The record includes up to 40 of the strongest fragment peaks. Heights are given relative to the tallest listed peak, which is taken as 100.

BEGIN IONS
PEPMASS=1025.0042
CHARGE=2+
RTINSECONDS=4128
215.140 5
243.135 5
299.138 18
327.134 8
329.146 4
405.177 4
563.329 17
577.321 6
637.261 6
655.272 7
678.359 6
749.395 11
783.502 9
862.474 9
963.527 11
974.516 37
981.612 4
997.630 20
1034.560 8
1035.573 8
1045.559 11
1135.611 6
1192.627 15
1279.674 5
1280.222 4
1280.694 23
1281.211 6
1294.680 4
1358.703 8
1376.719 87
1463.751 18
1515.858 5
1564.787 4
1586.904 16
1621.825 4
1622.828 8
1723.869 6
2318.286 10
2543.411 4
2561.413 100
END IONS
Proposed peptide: YYTGTSPSGTATLADQLFR, 0.99
Modifications: none | Molecular formula: C91H137N23O31 | Error: +4.3 ppm | Share of listed intensity explained: 47% | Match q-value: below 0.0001 | Protein: non-reducing end alpha-L-arabinofuranosidase (SMACR_08931, A0A8S8ZM34)
Explained peaks: int. TL at 215.140, a2 at 299.138, b2 at 327.134, int. SPSG at 329.146, y4 at 563.329, b6-H2O at 655.272, y5 at 678.359, y6 at 749.395, y7 at 862.474, y8 at 963.527, y9 at 1034.560, y9 M+1 at 1035.573, y10 at 1135.611, y11 at 1192.627, y12 at 1279.674, y13-H2O at 1358.703, y13 at 1376.719, y14 at 1463.751, y15 at 1564.787, y16 at 1621.825

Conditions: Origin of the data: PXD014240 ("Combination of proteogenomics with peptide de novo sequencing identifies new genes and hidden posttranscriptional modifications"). Derived from Sordaria macrospora. Conditions of this sample: strain: R19027 (wild type); genotype: wild type; genome: PRJNA391581; material: mycelium; time: 7 days; medium: BMM liquid medium; method: trypsin digestion, pH 8. enzyme=trypsin.